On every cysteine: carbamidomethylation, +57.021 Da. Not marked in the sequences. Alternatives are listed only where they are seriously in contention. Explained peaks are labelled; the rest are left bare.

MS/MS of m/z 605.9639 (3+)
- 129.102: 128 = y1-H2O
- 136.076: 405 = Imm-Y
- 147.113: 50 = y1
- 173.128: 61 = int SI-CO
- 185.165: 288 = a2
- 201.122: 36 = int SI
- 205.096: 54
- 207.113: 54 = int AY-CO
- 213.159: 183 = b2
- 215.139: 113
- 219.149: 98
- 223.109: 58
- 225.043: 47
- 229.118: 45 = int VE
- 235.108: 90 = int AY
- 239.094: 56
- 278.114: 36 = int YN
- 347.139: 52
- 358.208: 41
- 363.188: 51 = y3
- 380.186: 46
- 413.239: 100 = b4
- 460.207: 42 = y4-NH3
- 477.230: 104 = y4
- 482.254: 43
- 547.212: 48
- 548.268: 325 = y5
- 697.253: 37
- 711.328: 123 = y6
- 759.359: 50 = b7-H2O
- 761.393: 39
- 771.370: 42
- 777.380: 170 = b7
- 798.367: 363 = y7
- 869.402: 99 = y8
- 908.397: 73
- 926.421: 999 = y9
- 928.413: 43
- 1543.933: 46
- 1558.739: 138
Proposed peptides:
#1 IVEAYNSIGASYANTDK (0.60)
#2 VIEAYNSIGASYANTDK (0.40)
Observed mass: 1814.870 Da

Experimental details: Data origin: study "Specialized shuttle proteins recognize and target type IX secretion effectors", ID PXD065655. The sample was prepared from Flavobacterium johnsoniae. Protease: trypsin. The mass spectrometer used for acquisition was Q Exactive Plus. Note that fragments of known charge are reported as if singly charged.